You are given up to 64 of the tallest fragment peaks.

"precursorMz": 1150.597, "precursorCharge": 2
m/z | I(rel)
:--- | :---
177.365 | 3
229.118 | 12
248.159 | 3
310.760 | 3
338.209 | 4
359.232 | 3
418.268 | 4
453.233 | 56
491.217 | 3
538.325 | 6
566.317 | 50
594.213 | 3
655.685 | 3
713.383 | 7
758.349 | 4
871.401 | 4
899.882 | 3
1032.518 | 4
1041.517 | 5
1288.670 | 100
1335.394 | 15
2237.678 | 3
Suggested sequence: [-17.0265]-QLLDLFDAIPNTTDTQIAVTK
Estimated probability: 90%
Alternative assignments: -
Modified residues: cyclisation to pyroglutamate on the N-terminus; Molecular formula: C103H166N24O35; Calculated monoisotopic mass: 2299.1947 Da; From protein: PCI domain-containing protein (BJF96_g430, A0A2J8CGU5); Residues: 91-111; Protein's organism: Verticillium dahliae
Fragment assignments:
248.16: y2
418.27: y4
1288.67: y12
338.21: b3
453.23: b4
566.32: b5
713.38: b6
538.33: a5
229.12: internal-LD

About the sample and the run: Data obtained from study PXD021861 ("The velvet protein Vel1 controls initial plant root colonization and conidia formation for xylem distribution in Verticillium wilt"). Species: Verticillium dahliae JR2. Sample details: strain: JR2; material: mycelium; medium: potato dextrose medium; time: 72 h growth; extract: GFP-Trap affinity pull-down. Peptides were generated by digestion with trypsin. Measured on Q Exactive HF. Fragments with a clear isotope pattern were recalculated as singly charged ions.